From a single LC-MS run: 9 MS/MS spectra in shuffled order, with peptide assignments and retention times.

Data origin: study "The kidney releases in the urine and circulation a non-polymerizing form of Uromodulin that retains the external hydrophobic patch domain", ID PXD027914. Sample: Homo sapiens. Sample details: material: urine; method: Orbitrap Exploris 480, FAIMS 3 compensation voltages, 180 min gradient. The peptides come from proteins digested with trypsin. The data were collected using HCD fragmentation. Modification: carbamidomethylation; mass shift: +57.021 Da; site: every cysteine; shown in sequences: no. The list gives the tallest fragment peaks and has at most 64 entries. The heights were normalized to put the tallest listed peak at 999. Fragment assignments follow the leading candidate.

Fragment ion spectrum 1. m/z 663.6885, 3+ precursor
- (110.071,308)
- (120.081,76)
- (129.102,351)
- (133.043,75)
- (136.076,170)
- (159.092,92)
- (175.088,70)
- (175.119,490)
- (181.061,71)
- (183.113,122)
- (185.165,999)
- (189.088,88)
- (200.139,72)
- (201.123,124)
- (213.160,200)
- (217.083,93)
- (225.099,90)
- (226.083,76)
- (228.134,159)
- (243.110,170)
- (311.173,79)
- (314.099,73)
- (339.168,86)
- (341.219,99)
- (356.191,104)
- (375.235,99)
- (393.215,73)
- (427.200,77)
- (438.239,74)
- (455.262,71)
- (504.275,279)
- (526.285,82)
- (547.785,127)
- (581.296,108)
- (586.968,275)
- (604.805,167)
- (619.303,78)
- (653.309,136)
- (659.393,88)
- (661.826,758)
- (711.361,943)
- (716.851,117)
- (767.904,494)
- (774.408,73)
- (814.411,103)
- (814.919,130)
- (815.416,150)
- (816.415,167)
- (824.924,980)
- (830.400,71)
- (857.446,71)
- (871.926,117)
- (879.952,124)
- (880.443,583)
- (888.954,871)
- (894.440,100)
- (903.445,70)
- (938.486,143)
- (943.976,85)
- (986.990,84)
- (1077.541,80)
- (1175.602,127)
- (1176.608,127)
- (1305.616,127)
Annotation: 175.119 y1 +R, 375.235 y3 +TV, 504.275 y4 +E, 619.303 y5 +D, 547.785 y9^2, 604.805 y10^2 +N, 661.826 y11^2 +N, 711.361 y12^2 +V, 767.904 y13^2 +L, 824.924 y14^2 +N, 888.954 y15^2 +Q, 938.486 y16^2 +V, 213.160 b2 +LV, 341.219 b3 +Q, 455.262 b4 +N, 857.446 y7-NH3, 1077.541 y9-NH3, 1305.616 y11-NH3, 653.309 y11-NH3^2, 816.415 y14-NH3^2, 879.952 y15-H2O^2, 880.443 y15-NH3^2, 438.239 b4-NH3, 185.165 a2, 183.113 int(TV-H2O), 200.139 int(VQ-CO), 201.123 int(TV), 228.134 int(VQ), 243.110 int(QN), 356.191 int(QNL), 136.076 Y immonium
Proposed peptide: LVQNLVNNGYVRDETVR (prob. 0.99)
Retention time: 54.9 min

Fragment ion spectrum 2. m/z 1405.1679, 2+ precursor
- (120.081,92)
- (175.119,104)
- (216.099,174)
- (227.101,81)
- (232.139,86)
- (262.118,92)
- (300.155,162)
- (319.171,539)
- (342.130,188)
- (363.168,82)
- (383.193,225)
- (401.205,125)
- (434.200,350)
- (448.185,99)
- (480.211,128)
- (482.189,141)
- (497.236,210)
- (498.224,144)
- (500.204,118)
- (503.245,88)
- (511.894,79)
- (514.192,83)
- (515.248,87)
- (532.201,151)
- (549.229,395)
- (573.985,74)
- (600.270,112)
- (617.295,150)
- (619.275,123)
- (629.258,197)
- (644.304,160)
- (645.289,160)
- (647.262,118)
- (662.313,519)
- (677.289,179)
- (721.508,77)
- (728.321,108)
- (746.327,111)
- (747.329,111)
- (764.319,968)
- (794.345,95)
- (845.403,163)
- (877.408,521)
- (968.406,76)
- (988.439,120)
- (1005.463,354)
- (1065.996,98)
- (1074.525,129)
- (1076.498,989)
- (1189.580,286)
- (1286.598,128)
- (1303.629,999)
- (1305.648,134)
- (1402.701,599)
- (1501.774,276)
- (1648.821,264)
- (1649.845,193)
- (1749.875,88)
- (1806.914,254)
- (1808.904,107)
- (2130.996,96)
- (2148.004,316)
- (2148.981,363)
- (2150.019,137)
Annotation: 175.119 y1 +R, 232.139 y2 +G, 319.171 y3 +S, 434.200 y4 +D, 549.229 y5 +D, 677.289 y6 +Q, 764.319 y7 +S, 877.408 y8 +L, 1005.463 y9 +Q, 1076.498 y10 +A, 1189.580 y11 +I, 1303.629 y12 +N, 1402.701 y13 +V, 1501.774 y14 +V, 1648.821 y15 +F, 1749.875 y16 +T, 1806.914 y17 +G, 2148.004 y20 +PEN[Deamidated], 1074.525 y20^2, 300.155 b3 +AN[Deamidated]L, 401.205 b4 +T, 515.248 b5 +N, 662.313 b6 +F, 532.201 y5-NH3, 988.439 y9-NH3, 1286.598 y12-NH3, 2130.996 y20-NH3, 1065.996 y20-NH3^2, 383.193 b4-H2O, 497.236 b5-H2O, 498.224 b5-NH3, 644.304 b6-H2O, 645.289 b6-NH3, 216.099 int(TN), 262.118 int(NF), 342.130 int(PEN[Deamidated]), 363.168 int(TNF), 500.204 int(PEN[Deamidated]GT), 120.081 F immonium
Proposed peptide: AN[Deamidated]LTNFPEN[Deamidated]GTFVVNIAQLSQDDSGR (prob. 0.95)
Retention time: 141.7 min

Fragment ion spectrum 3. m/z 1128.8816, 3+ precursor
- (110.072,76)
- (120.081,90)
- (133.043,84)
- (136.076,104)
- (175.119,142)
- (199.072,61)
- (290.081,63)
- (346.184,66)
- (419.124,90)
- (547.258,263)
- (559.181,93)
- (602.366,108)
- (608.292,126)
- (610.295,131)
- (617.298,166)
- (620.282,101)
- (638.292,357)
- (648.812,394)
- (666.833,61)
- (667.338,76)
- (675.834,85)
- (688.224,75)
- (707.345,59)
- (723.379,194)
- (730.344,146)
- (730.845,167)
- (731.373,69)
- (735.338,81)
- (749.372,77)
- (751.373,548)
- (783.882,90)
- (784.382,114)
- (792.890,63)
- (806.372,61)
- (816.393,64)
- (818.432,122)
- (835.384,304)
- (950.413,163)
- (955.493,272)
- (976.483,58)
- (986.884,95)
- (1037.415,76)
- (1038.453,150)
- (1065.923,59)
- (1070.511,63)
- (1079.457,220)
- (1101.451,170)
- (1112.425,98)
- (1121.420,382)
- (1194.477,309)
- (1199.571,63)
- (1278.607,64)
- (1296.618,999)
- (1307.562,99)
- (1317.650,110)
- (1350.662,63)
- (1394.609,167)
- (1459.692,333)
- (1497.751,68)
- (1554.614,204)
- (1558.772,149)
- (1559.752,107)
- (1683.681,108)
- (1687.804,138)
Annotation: 175.119 y1 +R, 602.366 y5, 818.432 y7 +SE, 955.493 y8 +H, 1070.511 y9 +D, 1199.571 y10 +E, 1296.618 y11 +P, 648.812 y11^2, 1459.692 y12 +Y, 730.344 y12^2, 1558.772 y13 +V, 1687.804 y14 +E, 1317.650 y23^2, 638.292 b7, 751.373 b8 +I, 976.483 b10 +PQ, 1350.662 b14, 675.834 b14^2, 1497.751 b15 +F, 749.372 b15^2, 792.890 b16^2 +S, 1278.607 y11-H2O, 835.384 y14-H2O^2, 620.282 b7-H2O, 617.298 b13-H2O^2, 666.833 b14-H2O^2, 783.882 b16-H2O^2, 784.382 b16-NH3^2, 610.295 a7, 723.379 a8, 110.072 H immonium, 120.081 F immonium, 136.076 Y immonium, 667.338 b14-H2O^2 M+1, 730.845 y12^2 M+1
Proposed peptide: LGAN[Deamidated]GSHIPQTSSVFSIEVYPEDHSELQSVR (prob. 0.90)
Retention time: 95.3 min

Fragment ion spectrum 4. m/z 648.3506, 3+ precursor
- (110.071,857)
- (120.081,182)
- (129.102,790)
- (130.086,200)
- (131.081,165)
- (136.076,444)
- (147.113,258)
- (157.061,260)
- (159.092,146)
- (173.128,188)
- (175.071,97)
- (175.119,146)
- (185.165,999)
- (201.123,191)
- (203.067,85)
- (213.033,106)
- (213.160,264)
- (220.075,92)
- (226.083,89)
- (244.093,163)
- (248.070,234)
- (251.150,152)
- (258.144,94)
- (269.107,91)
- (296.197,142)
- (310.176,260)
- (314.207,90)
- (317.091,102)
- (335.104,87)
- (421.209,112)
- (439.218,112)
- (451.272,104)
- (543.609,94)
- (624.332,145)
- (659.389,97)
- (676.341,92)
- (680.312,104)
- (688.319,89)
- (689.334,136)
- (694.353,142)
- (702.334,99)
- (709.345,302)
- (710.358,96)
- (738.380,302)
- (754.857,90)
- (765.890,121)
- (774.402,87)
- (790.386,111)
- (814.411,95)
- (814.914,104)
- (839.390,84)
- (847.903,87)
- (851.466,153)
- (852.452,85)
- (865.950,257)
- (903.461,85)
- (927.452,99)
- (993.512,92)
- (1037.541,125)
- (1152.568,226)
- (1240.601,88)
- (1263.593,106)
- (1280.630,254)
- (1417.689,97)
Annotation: 147.113 y1 +K, 310.176 y2 +Y, 439.218 y3 +E, 624.332 y5 +GK, 738.380 y6 +N, 851.466 y7 +L, 1037.541 y8 +W, 1152.568 y9 +D, 1280.630 y10 +Q, 1417.689 y11 +H, 709.345 y11^2, 765.890 y12^2 +L, 865.950 y14^2 +TV, 213.160 b2 +VL, 314.207 b3 +T, 129.102 y1-H2O, 130.086 y1-NH3, 421.209 y3-H2O, 1263.593 y10-NH3, 296.197 b3-H2O, 185.165 a2, 173.128 int(TV-CO), 201.123 int(TV), 244.093 int(QD), 251.150 int(LH), 258.144 int(KE), 110.071 H immonium, 136.076 Y immonium, 159.092 W immonium
Proposed peptide: VLTVLHQDWLNGKEYK (prob. 0.99)
Retention time: 64.9 min

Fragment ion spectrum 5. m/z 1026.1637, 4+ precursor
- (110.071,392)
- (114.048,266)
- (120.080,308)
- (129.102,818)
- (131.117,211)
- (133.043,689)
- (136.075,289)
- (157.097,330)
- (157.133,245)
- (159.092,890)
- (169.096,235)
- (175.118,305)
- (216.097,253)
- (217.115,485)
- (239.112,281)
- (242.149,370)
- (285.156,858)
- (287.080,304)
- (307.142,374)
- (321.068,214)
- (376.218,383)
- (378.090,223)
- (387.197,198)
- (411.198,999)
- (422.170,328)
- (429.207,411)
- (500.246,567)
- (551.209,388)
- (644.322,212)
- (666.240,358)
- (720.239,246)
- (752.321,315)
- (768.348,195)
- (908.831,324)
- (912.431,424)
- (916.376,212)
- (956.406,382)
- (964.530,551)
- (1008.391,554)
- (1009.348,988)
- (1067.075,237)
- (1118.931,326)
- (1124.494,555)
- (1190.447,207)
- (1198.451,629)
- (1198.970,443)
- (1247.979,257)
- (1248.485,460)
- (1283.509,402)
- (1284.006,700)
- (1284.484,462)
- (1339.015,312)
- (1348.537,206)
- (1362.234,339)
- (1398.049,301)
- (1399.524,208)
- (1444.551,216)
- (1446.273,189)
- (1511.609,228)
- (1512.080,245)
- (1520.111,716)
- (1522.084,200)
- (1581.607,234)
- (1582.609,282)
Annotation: 376.218 y3 +TQK, 752.321 y6 +TCD, 956.406 y8 +GF, 1124.494 y10 +PA, 1444.551 y12 +CC, 1581.607 y13 +H, 916.376 y15^2 +HI, 1198.451 y19^2, 1247.979 y20^2 +V, 1283.509 y21^2 +A, 1398.049 y23^2 +TQ, 1520.111 y25^2 +PF, 1067.075 y26^3 +C, 157.097 b1 +[Carbamyl]-L, 285.156 b2 +Q, 429.207 b4 +SG, 500.246 b5 +A, 1339.015 y22-NH3^2, 1511.609 y25-NH3^2, 411.198 b4-H2O, 129.102 a1, 169.096 int(PA), 216.097 int(QS), 321.068 int(CC), 378.090 int(GCC), 110.071 H immonium, 120.080 F immonium, 133.043 C(cam) immonium, 159.092 W immonium, 1248.485 y20^2 M+1, 1284.006 y21^2 M+1, 1582.609 y13 M+1
Proposed peptide: [Carbamyl]-LQSGAWGCCPFTQAVCCEDHIHCCPAGFTCDTQK (prob. 0.90)
Retention time: 105.7 min

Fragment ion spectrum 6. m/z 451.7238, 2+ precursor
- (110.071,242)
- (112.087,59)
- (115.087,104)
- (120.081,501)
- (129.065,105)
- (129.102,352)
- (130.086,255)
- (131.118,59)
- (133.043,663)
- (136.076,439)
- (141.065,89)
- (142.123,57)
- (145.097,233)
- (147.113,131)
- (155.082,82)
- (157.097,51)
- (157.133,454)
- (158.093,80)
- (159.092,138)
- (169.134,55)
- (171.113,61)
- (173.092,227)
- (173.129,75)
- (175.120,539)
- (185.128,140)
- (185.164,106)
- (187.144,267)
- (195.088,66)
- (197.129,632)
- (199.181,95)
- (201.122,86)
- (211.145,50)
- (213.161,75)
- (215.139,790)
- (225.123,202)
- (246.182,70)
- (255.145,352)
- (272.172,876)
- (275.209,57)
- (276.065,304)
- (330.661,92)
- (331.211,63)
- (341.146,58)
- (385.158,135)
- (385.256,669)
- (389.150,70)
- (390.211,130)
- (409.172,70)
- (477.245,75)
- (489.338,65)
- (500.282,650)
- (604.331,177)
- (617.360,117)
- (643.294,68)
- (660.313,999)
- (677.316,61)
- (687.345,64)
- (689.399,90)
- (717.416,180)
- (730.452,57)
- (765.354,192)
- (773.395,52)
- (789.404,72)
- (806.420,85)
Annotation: 175.120 y1 +R, 272.172 y2 +P, 385.256 y3 +I, 500.282 y4 +D, 660.313 y5 +C, 330.661 y5^2, 773.395 y6 +L, 158.093 y1-NH3, 255.145 y2-NH3, 225.123 b2-H2O, 385.158 b3-H2O, 215.139 a2, 211.145 int(IP), 276.065 int(CD), 389.150 int(LCD), 112.087 R-NH3 immonium, 133.043 C(cam) immonium
Proposed peptide: ELCDIPR (prob. 0.99)
Retention time: 30.2 min

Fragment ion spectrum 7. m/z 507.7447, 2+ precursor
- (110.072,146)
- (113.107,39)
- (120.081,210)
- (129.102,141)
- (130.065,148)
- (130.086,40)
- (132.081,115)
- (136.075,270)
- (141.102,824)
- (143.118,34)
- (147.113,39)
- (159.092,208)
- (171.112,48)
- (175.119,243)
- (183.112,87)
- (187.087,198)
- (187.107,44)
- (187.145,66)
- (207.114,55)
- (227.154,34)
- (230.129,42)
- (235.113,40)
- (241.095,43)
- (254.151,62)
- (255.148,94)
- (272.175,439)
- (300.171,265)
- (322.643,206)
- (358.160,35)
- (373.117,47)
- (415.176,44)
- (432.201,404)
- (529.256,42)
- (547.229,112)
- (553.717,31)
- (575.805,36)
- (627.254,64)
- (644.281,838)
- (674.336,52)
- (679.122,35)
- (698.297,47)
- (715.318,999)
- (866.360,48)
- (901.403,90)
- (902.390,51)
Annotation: 175.119 y1 +R, 272.175 y2 +P, 432.201 y3 +C, 547.229 y4 +D, 644.281 y5 +P, 322.643 y5^2, 715.318 y6 +A, 358.160 y6^2, 901.403 y7 +W, 300.171 b2 +LW, 255.148 y2-NH3, 415.176 y3-NH3, 627.254 y5-NH3, 698.297 y6-NH3, 373.117 int(PDC), 159.092 W immonium
Proposed peptide: LWAPDCPR (prob. 0.99)
Retention time: 39.9 min

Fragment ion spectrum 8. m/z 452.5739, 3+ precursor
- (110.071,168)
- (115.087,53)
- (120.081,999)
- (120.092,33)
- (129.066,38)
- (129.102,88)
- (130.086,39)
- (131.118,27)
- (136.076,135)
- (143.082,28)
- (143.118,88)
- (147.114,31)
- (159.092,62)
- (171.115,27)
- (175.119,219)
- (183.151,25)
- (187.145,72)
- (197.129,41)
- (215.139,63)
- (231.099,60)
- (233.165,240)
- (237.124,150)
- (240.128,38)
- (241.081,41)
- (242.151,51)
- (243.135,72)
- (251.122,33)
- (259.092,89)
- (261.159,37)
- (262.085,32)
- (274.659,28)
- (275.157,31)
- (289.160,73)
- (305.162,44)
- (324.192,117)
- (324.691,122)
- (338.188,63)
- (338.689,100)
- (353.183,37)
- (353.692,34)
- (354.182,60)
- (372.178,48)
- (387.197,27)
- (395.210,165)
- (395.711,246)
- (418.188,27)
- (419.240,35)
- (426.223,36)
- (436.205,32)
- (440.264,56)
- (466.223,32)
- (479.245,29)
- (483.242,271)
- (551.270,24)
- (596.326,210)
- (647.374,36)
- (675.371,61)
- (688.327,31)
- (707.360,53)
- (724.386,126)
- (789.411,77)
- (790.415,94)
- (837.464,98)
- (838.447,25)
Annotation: 175.119 y1 +R, 289.160 y2 +N, 426.223 y3 +H, 483.242 y4 +G, 596.326 y5 +L, 724.386 y6 +Q, 837.464 y7 +L, 419.240 y7^2, 261.159 b2 +FL, 466.223 y4-NH3, 707.360 y6-NH3, 354.182 y6-NH3^2, 233.165 a2, 215.139 int(LE-CO), 231.099 int(EE-CO), 241.081 int(EE-H2O), 242.151 int(LQ), 243.135 int(LE), 259.092 int(EE), 372.178 int(LEE), 110.071 H immonium, 120.081 F immonium
Proposed peptide: FLEELQLGHNR (prob. 0.99)
Retention time: 56.7 min

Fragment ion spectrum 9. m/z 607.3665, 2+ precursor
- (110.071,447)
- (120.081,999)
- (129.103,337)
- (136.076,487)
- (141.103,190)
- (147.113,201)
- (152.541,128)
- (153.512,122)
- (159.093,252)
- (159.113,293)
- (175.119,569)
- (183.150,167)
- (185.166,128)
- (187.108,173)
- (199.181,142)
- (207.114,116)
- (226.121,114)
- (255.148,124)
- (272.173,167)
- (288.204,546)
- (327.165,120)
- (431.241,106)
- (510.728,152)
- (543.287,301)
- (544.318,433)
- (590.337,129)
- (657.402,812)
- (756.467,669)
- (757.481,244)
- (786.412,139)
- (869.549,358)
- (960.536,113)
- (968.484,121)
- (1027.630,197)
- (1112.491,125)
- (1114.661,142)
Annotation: 175.119 y1 +R, 431.241 y4 +QGA, 544.318 y5 +L, 657.402 y6 +L, 756.467 y7 +V, 869.549 y8 +L, 1027.630 y10 +GT, 1114.661 y11 +S, 187.108 b2 +VS, 226.121 b3-H2O, 327.165 b4-H2O, 159.113 a2
Proposed peptide: VSGTLVLLQGAR (prob. 0.99)
Retention time: 68.2 min